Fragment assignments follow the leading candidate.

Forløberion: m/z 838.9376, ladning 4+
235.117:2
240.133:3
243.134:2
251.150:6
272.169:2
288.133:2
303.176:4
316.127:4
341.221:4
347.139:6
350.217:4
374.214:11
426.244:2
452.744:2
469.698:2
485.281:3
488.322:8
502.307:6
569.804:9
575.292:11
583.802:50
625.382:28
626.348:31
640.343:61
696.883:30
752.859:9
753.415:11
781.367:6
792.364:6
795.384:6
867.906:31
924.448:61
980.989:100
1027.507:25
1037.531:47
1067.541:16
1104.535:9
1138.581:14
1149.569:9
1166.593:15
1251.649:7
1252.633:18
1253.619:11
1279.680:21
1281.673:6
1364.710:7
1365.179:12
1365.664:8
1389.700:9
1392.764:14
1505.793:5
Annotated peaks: internal HP (235.117), internal IE (243.134), internal IH (251.150), y2 (303.176), internal SNN (316.127), internal NLI (341.221), internal VIH (350.217), y3 (374.214), b7^2 (426.244), y8^2 (452.744), y4-NH3 (485.281), b4 (488.322), y4 (502.307), b10-NH3^2 (575.292), b10^2 (583.802), b5 (625.382), b11^2 (640.343), b12^2 (696.883), y13^2 (752.859), y15^2 (867.906), y16^2 (924.448), y17^2 (980.989), y18^2 (1037.531), y9 (1067.541), y10 (1138.581), b10-NH3 (1149.569), b10 (1166.593), y11 (1252.633), b11 (1279.680), b12 (1392.764)
Sequences that fit:
- KFVIHPESNNLIIIETDHNAYTEATKAQR (very strong, 99%)
Precursor mass error: +0.0 ppm; Explained intensity: 76%; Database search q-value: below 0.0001; Source protein: Splicing factor 3B subunit 3 (Sf3b3, Q921M3); Organism: Mus musculus; Measured neutral mass: 3351.721 Da

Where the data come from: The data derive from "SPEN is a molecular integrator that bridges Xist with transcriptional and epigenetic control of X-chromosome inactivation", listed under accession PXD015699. Origin (species): Mus musculus. Recorded for this sample: material: nuclear extract; extract: GFP-trap immunoprecipitate. Proteins were subjected to digestion with trypsin. Fragment spectra were generated by HCD and measured on Q Exactive HF-X.